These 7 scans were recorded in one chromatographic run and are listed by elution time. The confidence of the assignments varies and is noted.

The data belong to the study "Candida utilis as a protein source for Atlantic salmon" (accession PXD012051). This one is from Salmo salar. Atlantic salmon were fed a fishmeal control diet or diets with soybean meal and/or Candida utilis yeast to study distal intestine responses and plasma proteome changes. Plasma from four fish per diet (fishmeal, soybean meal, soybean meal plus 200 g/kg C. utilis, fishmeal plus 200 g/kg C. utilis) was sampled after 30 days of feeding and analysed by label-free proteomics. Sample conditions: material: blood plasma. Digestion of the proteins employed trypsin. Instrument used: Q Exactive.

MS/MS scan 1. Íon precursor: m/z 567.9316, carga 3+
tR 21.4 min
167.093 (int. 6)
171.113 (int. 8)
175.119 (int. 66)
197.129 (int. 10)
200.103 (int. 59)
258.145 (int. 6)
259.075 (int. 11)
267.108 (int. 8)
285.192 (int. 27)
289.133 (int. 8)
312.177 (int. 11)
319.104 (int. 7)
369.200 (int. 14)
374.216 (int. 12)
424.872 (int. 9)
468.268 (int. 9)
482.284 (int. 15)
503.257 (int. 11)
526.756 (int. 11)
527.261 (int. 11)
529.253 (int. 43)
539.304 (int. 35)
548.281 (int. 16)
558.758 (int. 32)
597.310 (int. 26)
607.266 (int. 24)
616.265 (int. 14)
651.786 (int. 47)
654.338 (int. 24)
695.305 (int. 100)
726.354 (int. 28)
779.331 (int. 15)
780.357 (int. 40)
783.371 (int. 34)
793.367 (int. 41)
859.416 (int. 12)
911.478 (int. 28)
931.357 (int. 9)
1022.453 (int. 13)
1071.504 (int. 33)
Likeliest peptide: AAGLSAC[Carbamidomethyl]C[Carbamidomethyl]KEDAVH[Carbamidomethyl]R
Confidence: moderate, 65%
Not ruled out: AAGLSAC[Carbamidomethyl]C[Carbamidomethyl]K[Carbamidomethyl]EDAVHR, very weak, 5%
Localization is not certain.
Ion assignments (first sequence): 171.113 internal-GL, 175.119 y1, 200.103 b3, 258.145 internal-KE, 289.133 internal-C[Carbamidomethyl]K, 369.200 y2, 468.268 y3, 539.304 y4, 607.266 y9-H2O(2+), 616.265 y9(2+), 651.786 y10(2+), 654.338 y5, 695.305 y11(2+), 780.357 y13(2+), 783.371 y6, 911.478 y7, 1071.504 y8

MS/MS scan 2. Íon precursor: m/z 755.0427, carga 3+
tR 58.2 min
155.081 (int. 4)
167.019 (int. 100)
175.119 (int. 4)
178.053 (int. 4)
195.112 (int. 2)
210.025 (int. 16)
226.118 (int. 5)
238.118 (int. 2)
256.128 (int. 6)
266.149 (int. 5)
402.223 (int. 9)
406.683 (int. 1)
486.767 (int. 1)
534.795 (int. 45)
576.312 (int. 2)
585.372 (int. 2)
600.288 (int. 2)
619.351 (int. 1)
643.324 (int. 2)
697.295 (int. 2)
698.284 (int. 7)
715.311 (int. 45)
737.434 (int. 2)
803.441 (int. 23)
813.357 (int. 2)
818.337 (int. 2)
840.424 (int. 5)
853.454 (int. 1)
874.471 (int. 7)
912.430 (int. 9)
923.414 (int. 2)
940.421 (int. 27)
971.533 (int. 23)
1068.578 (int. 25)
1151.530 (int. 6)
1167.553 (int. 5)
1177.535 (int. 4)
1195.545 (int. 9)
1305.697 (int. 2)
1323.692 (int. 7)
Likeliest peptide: RTNGGNN[Deamidated]PQPGTPPAPSSPFLR
Confidence: moderate, 65%
Not ruled out: RTN[Deamidated]GGNNPQPGTPPAPSSPFLR, very weak, 20%
Localization is not certain.
Ion assignments (first sequence): 155.081 internal-PG, 175.119 y1, 195.112 internal-PP, 226.118 internal-PQ, 238.118 internal-PGT-H2O, 256.128 internal-PGT, 266.149 internal-PPA, 402.223 y7(2+), 406.683 b8(2+), 534.795 y10(2+), 576.312 y11-H2O(2+), 600.288 b6, 619.351 y5, 697.295 b7-H2O, 698.284 b7-NH3, 715.311 b7, 803.441 y7, 874.471 y8, 912.430 a9, 940.421 b9, 971.533 y9, 1068.578 y10, 1167.553 a12, 1177.535 b12-H2O, 1195.545 b12, 1305.697 y13-H2O, 1323.692 y13

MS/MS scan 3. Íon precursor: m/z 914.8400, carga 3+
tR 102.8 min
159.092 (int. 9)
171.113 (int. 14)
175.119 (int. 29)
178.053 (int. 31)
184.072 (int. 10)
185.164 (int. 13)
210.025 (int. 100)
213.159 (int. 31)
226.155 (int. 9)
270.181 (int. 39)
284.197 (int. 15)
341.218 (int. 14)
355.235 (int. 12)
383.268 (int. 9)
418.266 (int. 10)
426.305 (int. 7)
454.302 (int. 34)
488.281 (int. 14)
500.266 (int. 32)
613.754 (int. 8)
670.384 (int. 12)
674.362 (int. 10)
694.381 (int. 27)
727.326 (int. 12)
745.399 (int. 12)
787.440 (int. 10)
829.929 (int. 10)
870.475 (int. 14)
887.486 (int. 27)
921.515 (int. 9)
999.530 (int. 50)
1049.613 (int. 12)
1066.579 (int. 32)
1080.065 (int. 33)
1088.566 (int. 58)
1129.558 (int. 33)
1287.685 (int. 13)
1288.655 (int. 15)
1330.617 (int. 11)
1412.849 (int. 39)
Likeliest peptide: GLVLALPKNEEEN[Deamidated]TALKQVFEGTLK
Confidence: weak, 40%
Not ruled out: GLVLALPKN[Deamidated]EEENTALKQVFEGTLK, weak, 40%; GLVLALPKNEEENTALKQVFEGTLK picked at isotope +1, very weak, 5%
Either deamidation, or the instrument picked a heavier isotope.
Ion assignments (first sequence): 171.113 b2, 270.181 b3, 284.197 internal-VLA, 383.268 b4, 418.266 y4, 454.302 b5, 694.381 y6, 727.326 internal-PKNEEE, 921.515 y8, 1049.613 y9, 1080.065 y19-NH3(2+), 1088.566 y19(2+)

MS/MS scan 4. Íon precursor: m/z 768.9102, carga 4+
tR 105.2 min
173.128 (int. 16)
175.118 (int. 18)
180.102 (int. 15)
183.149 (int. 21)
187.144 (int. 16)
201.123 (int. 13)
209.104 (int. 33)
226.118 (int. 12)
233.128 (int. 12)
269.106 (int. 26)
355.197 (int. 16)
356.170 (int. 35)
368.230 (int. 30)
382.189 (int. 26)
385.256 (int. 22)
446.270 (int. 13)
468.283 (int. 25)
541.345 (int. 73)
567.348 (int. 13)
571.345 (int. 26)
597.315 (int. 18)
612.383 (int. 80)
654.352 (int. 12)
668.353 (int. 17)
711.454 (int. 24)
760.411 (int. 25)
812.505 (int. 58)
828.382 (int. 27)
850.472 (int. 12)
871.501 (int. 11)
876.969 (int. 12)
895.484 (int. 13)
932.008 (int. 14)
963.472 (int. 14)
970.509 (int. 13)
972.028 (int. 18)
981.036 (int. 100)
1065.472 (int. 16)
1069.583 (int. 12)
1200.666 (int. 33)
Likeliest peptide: MHLLSTQ[Deamidated]STIPYVLRIELTDWQGNKK
Confidence: very weak, 20%
Not ruled out: MHLLSTQSTIPYVLRIELTDWQGNKK picked at isotope +1, very weak, 10%
Ion assignments (first sequence): 269.106 b2, 382.189 b3, 446.270 y4, 760.411 y6, 850.472 y14(2+), 932.008 y15(2+), 972.028 y16-NH3(2+)

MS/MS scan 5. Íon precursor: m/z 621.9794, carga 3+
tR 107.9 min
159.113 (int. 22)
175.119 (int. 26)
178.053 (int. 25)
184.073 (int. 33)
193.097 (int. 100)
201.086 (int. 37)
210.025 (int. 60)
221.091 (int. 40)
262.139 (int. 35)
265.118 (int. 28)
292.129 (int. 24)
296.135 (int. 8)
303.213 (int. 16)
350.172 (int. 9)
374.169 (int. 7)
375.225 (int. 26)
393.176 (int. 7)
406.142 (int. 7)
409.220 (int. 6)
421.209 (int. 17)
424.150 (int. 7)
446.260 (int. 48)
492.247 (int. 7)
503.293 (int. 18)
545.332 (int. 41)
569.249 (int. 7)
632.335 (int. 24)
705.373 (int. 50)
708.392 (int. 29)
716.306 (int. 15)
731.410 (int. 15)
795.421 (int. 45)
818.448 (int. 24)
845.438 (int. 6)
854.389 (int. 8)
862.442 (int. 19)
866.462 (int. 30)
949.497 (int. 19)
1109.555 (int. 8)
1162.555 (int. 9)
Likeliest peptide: YQTVTQTPFSLDHAPR picked at isotope +3
Confidence: weak, 55%
Not ruled out: YQTVTQ[Deamidated]TPFSLDHAPR picked at isotope +2, very weak, 5%
Either deamidation, or the instrument picked a heavier isotope.
Ion assignments (first sequence): 175.119 y1, 292.129 b2, 393.176 b3, 492.247 b4, 708.392 y6, 795.421 y7

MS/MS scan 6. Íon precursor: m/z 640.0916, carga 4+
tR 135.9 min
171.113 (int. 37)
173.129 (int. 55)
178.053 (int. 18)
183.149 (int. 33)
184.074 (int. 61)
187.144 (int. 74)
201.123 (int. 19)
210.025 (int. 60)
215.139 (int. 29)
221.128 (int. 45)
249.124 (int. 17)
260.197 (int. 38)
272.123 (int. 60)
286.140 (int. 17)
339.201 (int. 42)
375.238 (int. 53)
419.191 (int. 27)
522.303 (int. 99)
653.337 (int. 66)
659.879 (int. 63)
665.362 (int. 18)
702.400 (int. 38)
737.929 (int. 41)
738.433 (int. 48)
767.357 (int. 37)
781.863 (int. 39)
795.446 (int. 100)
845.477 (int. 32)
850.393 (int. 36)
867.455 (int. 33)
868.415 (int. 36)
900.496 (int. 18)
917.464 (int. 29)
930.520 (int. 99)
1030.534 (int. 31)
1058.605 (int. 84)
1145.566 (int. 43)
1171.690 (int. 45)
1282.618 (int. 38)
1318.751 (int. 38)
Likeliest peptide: MKTFMGATVDGVFLKDLAEELLK picked at isotope +1
Confidence: very strong, 99%
Not ruled out: nothing close
Modified residues: none; Formula: C116H190N26O34S2; Residues whose order the peaks leave open: M1-A7, G11-V12, D16-L17, A18-E20, L22-K23
Ion assignments: 173.129 internal-TV-CO, 187.144 y3(2+), 201.123 internal-TV, 221.128 internal-TF-CO, 249.124 internal-TF, 260.197 y2, 272.123 internal-VDG, 419.191 internal-DGVF, 659.879 y11(2+), 702.400 y6, 737.929 y13(2+), 738.433 y13(2+)+i, 767.357 b7, 795.446 y14(2+), 850.393 b8-H2O, 868.415 b8, 930.520 y8, 1058.605 y9, 1171.690 y10, 1318.751 y11

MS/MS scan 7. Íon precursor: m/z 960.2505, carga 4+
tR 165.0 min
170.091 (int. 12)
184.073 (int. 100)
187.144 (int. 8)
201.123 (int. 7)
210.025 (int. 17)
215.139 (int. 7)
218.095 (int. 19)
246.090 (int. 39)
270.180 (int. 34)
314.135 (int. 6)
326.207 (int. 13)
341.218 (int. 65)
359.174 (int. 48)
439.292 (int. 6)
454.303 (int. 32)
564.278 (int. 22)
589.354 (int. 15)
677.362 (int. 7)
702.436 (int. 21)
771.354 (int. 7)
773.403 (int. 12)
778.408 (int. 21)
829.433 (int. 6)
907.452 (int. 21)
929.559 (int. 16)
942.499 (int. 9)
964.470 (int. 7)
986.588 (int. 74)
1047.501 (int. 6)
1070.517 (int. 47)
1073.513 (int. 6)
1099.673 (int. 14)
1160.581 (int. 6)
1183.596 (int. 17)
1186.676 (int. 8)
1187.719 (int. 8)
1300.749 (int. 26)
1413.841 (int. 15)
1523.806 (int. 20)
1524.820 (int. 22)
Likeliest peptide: NMLPDTVSSTYITIEGDSLADTVINSIGGAVLSELIK picked at isotope +1
Confidence: strong, 90%
Not ruled out: nothing close
Modified residues: none; Formula: C167H278N40O60S; Residues whose order the peaks leave open: N1-M2, P4-V23, N25-S26, G29-V31, S33-E34, L35-K37
Ion assignments: 187.144 y3(2+), 218.095 a2, 246.090 b2, 314.135 internal-PDT, 341.218 internal-GAVL, 359.174 b3, 589.354 y5, 702.436 y6, 929.559 y9, 986.588 y10, 1099.673 y11, 1300.749 y13, 1413.841 y14, 1524.820 y30-H2O(2+)